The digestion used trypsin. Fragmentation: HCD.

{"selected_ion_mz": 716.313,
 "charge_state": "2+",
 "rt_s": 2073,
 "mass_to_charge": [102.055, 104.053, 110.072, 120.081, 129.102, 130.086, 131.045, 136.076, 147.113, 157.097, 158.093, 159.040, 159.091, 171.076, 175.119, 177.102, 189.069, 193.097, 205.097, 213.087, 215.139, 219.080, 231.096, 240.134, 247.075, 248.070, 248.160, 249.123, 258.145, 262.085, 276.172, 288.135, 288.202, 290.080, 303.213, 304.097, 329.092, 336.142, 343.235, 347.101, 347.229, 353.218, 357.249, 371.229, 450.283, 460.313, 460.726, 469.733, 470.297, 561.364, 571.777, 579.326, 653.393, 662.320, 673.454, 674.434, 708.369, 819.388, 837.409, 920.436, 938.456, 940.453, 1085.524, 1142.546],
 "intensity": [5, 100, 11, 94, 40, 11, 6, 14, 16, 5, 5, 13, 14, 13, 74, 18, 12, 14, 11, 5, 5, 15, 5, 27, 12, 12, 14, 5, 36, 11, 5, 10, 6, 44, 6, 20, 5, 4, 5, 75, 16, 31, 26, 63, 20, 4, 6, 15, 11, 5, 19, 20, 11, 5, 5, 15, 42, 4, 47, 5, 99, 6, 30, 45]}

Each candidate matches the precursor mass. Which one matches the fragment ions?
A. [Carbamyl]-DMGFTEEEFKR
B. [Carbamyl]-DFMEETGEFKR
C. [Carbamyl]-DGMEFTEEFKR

It is A, [Carbamyl]-DMGFTEEEFKR. Matched fragment ions of the b and y series: 14 for A, 5 for B and 8 for C.

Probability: 0.99
What each peak is: [(104.05, "imm. M"), (938.46, "y(7)"), (120.08, "imm. F"), (347.10, "b(3)"), (175.12, "y(1)"), (837.41, "y(6)"), (1142.55, "y(9)"), (290.08, "b(2)"), (708.37, "y(5)"), (1085.52, "y(8)"), (450.28, "y(3)"), (579.33, "y(4)"), (571.78, "y(9)++"), (177.10, "internal GF-CO"), (469.73, "y(7)++"), (159.04, "b(1)"), (189.07, "internal MG"), (205.10, "internal GF"), (262.09, "a(2)"), (131.05, "a(1)"), (303.21, "y(2)"), (460.73, "y(7)-H2O++"), (102.06, "imm. E"), (329.09, "b(3)-H2O"), (231.10, "internal TE"), (158.09, "y(1)-NH3"), (249.12, "internal FT"), (276.17, "internal FK"), (213.09, "internal TE-H2O")]